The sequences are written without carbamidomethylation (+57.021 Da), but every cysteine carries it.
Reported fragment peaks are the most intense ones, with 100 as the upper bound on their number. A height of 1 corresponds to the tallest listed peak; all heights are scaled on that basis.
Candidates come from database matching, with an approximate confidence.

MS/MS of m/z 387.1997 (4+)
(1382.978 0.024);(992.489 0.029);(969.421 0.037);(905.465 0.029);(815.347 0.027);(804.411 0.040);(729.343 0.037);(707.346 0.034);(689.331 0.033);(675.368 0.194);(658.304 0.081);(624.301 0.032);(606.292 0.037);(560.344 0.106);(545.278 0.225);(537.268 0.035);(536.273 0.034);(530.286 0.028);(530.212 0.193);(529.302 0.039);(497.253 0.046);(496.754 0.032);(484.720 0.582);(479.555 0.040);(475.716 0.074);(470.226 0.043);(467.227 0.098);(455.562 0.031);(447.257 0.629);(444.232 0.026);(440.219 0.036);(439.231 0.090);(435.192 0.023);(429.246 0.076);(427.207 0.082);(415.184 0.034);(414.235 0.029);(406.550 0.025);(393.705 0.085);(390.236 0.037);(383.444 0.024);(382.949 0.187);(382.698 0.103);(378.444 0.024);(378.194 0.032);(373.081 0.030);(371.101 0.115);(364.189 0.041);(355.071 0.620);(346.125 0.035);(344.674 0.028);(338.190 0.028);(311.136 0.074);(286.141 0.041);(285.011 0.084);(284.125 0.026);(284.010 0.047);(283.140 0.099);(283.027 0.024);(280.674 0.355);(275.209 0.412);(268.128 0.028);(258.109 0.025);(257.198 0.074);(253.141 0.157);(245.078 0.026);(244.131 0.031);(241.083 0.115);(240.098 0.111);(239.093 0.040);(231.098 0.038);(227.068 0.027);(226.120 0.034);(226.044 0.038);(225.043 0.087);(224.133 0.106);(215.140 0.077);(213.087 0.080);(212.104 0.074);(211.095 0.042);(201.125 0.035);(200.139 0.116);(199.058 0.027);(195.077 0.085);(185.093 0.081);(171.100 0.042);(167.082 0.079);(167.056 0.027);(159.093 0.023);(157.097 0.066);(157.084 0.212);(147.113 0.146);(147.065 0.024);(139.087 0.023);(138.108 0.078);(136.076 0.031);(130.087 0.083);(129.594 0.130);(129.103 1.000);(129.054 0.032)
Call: QEAKPSTEDLGDKK 0.99
PTMs: none
Mass error: +1.0 ppm
Protein match: Small ubiquitin-related modifier 1 (SUMO1, P63165)
Position in protein: 4-17
Organism: Homo sapiens
Observed mass: 1544.770 Da
Annotated peaks: 129.103 [y1-H2O], 447.257 [y4], 484.720 [b9-H2O++], 275.209 [y2], 280.674 [y5++], 545.278 [y10++], 675.368 [y6], 530.212 [int PSTED], 382.949 [p-NH3++++], 147.113 [y1], 129.594 [y2-NH3++], 200.139 [int AK], 241.083 [b2-NH3], 240.098 [b2-H2O], 224.133 [y4++], 560.344 [y5], 382.698 [p-H2O++++], 467.227 [b13+++], 439.231 [b4-H2O], 393.705 [y7-H2O++], 130.087 [y1-NH3], 427.207 [b8-H2O++], 185.093 [int PS], 213.087 [int TE-H2O], 167.082 [int PS-H2O], 138.108 [y2++], 429.246 [y4-H2O], 311.136 [b3-H2O], 257.198 [y2-H2O], 157.097 [int PS-CO], 286.141 [int PST], 804.411 [y7], 231.098 [int TE], 390.236 [y3], 969.421 [b9-NH3], 440.219 [b4-NH3], 346.125 [int TED], 537.268 [b5-NH3], 415.184 [int PSTE], 496.754 [y9++], 624.301 [b6-NH3], 244.131 [int DK], 905.465 [y8], 992.489 [y9], 414.235 [int KPST], 268.128 [int PST-H2O], 338.190 [y6++], 227.068 [int ED-H2O], 444.232 [y8-H2O++], 245.078 [int ED], 258.109 [b2], 406.550 [y11+++]

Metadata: Sample origin: Homo sapiens. Fragmentation method: HCD.